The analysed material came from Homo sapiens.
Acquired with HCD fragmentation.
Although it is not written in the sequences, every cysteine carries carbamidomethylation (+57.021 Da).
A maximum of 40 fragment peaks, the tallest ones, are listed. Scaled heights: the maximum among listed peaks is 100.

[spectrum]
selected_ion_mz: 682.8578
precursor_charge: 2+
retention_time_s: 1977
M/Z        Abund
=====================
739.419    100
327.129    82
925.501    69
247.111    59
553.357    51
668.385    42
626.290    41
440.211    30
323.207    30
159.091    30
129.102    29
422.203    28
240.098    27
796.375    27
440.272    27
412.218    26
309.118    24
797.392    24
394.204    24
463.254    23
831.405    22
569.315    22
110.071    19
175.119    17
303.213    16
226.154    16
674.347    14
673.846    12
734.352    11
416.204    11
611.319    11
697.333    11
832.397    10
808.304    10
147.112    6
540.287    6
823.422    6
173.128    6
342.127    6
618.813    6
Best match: [Gln->pyro-Glu]-QQSLWADIHRK (firm)
Mods: cyclisation to pyroglutamate on the N-terminus | Precursor error: +1.0 ppm | Bonds covered: 9 of 10 | Stretches of unproven order: Q1-Q2
Fragment assignments:
110.071: imm H
129.102: y1-18
147.112: y1
159.091: imm W
240.098: b2
303.213: y2
309.118: b3-18
327.129: b3
412.218: a4
422.203: b4-18
440.211: b4
440.272: y3
463.254: y7(2+)
553.357: y4
626.290: b5
668.385: y5
673.846: precursor-18(2+)
674.347: precursor-17(2+)
697.333: b6
739.419: y6
925.501: y7